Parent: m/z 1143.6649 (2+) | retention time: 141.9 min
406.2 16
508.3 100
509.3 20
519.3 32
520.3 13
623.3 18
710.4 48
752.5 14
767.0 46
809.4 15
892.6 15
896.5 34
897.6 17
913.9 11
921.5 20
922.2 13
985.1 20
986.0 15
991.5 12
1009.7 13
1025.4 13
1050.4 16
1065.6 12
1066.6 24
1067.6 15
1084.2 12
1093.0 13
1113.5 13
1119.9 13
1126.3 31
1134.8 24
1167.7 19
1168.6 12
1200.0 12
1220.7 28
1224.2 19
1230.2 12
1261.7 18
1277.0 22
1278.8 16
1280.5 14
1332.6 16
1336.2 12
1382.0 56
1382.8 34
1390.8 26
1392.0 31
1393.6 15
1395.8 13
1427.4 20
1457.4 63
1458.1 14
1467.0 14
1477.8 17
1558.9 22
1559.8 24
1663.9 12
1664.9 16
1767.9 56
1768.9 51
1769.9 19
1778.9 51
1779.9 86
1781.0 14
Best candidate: (tmtpro)-TIPLYNLTGLSVSN(deam)GK(tmtpro) 0.99
PTMs: a TMTpro tag on the N-terminus, deamidation on N14 and a TMTpro tag on K16 | Monoisotopic mass: 2285.3128 Da | Precursor mass error: +1.1 ppm | Share of listed intensity explained: 47% | Bond coverage: 10 of 15 | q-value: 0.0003 | From protein: Unconventional myosin-Id (MYO1D, O94832) | Position in protein: 898-913 | Order taken from the database: P3-Y5, N6-L7, G9-L10, G15-K16
Peak labels:
406.2 16 b1+
508.3 100 y2+
509.3 20 y2+ iso1
519.3 32 b2+
520.3 13 b2+ iso1
623.3 18 y3+
710.4 48 y4+
752.5 14 none
767.0 46 none
809.4 15 y5+
892.6 15 b5+
896.5 34 y6+
897.6 17 y6+ iso1
913.9 11 none
921.5 20 none
922.2 13 none
985.1 20 none
986.0 15 none
991.5 12 y7-H2O+
1009.7 13 none
1025.4 13 none
1050.4 16 none
1065.6 12 none
1066.6 24 y8+
1067.6 15 y8+ iso1
1084.2 12 none
1093.0 13 none
1113.5 13 none
1119.9 13 none
1126.3 31 none
1134.8 24 precursor-H2O++
1167.7 19 y9+
1168.6 12 y9+ iso1
1200.0 12 none
1220.7 28 b8+
1224.2 19 none
1230.2 12 none
1261.7 18 none
1277.0 22 none
1278.8 16 none
1280.5 14 none
1332.6 16 none
1336.2 12 none
1382.0 56 none
1382.8 34 none
1390.8 26 b10+
1392.0 31 none
1393.6 15 none
1395.8 13 none
1427.4 20 none
1457.4 63 none
1458.1 14 none
1467.0 14 none
1477.8 17 b11+
1558.9 22 b12-H2O+
1559.8 24 b12-NH3+
1663.9 12 b13+
1664.9 16 none
1767.9 56 y14+
1768.9 51 y14+ iso1
1769.9 19 none
1778.9 51 b14+
1779.9 86 none
1781.0 14 none

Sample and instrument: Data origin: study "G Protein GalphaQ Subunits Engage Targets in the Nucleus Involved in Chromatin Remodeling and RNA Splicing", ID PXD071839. The biological material was derived from Homo sapiens. Sample details: strain: HEK293A; material: cells; extract: streptavidin pulldown of biotinylated proteins; multiplexed conditions: Galphaq(Q209L)-TurboID, Galphaq(wild type)-TurboID, TurboID-CaaX control. The digestion used trypsin. Which instrument and fragmentation? Orbitrap Fusion and CID. The fragment scans are low resolution (about ±0.5 m/z).